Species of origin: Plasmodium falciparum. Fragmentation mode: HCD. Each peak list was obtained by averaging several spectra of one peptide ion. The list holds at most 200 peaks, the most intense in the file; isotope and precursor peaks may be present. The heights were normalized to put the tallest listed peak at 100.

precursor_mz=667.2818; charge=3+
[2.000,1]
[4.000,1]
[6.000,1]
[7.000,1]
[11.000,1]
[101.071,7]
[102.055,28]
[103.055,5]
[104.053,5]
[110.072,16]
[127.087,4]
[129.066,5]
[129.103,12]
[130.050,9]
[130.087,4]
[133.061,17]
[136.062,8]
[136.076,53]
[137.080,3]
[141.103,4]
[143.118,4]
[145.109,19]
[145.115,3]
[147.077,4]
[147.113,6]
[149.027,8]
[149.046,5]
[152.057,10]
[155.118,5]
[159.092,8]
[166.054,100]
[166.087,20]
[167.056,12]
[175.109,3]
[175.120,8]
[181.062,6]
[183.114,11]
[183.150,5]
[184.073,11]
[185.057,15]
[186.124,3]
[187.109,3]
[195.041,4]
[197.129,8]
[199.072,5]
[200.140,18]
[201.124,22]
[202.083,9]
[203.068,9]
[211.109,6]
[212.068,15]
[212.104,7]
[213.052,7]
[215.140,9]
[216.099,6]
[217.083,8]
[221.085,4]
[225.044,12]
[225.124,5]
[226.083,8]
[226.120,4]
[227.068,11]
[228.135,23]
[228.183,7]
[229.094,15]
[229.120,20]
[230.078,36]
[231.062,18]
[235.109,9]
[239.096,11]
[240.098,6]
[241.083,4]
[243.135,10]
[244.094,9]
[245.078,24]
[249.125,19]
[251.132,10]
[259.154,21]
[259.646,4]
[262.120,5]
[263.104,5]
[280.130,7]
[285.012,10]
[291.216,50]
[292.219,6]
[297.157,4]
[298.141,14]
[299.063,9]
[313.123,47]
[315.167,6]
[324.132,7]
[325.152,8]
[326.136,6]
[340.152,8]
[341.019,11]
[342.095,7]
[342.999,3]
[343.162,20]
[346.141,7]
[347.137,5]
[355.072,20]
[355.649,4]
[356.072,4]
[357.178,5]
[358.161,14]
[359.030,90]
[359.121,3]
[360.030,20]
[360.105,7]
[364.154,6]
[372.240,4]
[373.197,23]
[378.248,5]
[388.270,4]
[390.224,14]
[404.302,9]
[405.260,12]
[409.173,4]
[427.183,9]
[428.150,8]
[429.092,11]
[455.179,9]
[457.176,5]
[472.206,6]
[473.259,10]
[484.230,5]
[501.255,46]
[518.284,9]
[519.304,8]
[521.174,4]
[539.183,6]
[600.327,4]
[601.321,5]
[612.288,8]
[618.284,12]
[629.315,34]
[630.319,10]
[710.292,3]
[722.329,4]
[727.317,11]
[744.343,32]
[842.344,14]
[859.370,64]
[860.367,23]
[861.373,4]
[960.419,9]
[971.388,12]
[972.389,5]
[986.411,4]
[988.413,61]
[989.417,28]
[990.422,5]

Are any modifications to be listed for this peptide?
Yes, specifically an iTRAQ 4-plex tag on the N-terminus and oxidation on M15.

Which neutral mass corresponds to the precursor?
Multiplying (m/z − 1.00728) by 3 gives a neutral mass of 1998.824 Da.

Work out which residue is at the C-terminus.
M, methionine.

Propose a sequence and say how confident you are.
[iTRAQ4plex]-NNQQDDELDNLEDFM[Oxidation]
Chance of being right: 0.99

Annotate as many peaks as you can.
166.054 y1; 859.370 b6; 988.413 b7; 313.123 y2; 501.255 b3; 629.315 b4; 744.343 b5; 102.055 imm. E; 989.417 b7 isotope; 373.197 b2; 860.367 b6 isotope; 259.154 b1; 343.162 internal LDN; 249.125 y2-64; 145.109 cleaved tag; 842.344 b6-17; 358.161 internal DEL; 971.388 b7-17; 167.056 y1 isotope; 727.317 b5-17; 473.259 a3; 630.319 b4 isotope; 960.419 a7; 340.152 internal DEL-18; 612.288 b4-17; 428.150 y3; 101.071 imm. Q; 342.095 internal DDE-18; 360.105 internal DDE; 539.183 y4-18; 364.154 y3-64; 472.206 internal ELDN; 104.053 imm. M; 484.230 b3-17; 601.321 a4; 972.389 b7-17 isotope; 990.422 b7 2nd isotope; 357.178 internal NLE; 861.373 b6 2nd isotope; 359.121 internal QDD